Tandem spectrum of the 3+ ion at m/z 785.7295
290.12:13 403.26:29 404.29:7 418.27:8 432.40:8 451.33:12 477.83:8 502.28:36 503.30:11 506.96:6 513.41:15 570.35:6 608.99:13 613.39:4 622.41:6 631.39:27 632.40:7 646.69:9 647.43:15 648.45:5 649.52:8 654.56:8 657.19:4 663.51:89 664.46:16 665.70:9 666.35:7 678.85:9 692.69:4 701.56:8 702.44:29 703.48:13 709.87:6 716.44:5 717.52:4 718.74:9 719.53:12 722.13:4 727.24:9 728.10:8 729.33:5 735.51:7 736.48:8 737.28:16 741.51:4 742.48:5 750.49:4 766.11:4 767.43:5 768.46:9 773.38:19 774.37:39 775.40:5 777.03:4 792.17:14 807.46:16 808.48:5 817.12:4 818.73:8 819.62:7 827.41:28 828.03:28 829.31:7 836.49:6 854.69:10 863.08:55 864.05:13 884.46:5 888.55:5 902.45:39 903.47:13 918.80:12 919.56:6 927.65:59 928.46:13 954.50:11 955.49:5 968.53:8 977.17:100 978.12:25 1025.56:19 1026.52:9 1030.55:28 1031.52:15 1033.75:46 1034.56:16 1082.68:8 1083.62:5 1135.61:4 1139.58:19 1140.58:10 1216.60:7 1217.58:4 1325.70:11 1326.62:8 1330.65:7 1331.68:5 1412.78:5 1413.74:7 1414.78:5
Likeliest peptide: (tmtpro)-LGTAC(cam)FANWQEAAEVLDR 99%
Modified residues: a TMTpro tag on the N-terminus and carbamidomethylation on C5 | Elemental formula: C97[13C]7H160N26[15N]2O32S | Calculated mass: 2354.1650 Da | Explained intensity: 65% | Bonds covered: 14 of 17 | Protein: Nucleoredoxin-like protein 1 (NXNL1, Q96CM4) | Precursor neutral mass: 2354.167 Da | Order taken from the database: G2-A4, D17-R18
Assigned peaks:
977.17,b15++
663.51,b9++
927.65,b14++
863.08,b13++
1033.75,b16++
902.45,y8
502.28,y4
702.44,y6
403.26,y3
827.41,b12++
1030.55,y9
631.39,y5
1139.58,b8
1025.56,b7
773.38,y7
807.46,b5
647.43,b4
1031.52,y9 isotope
513.41,b7++
792.17,b11++
290.12,y2
703.48,y6 isotope
608.99,y10++
903.47,y8 isotope
503.30,y4 isotope
954.50,b6
1325.70,b9
1140.58,b8 isotope
1026.52,b7 isotope
727.24,b10++
1326.62,b9 isotope
701.56,y12++
418.27,b1
404.29,y3 isotope
1216.60,y10
1330.65,y11
632.40,y5 isotope
955.49,b6 isotope
648.45,b4 isotope
1331.68,y11 isotope
808.48,b5 isotope
884.46,y8-H2O
1217.58,y10 isotope
613.39,y5-H2O

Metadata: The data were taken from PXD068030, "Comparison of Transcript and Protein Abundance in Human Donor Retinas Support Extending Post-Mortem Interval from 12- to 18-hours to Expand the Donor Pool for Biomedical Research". Sample origin: Homo sapiens. The sample: material: retina (macular punch inferior to fovea); mixed in multiplex: post-mortem interval 12 h and 18 h, 7 donors; fraction: high pH fraction 26% acetonitrile. Protease: trypsin. Acquisition details: instrument Orbitrap Eclipse, fragmentation CID. Fragment tolerance: 0.5 m/z.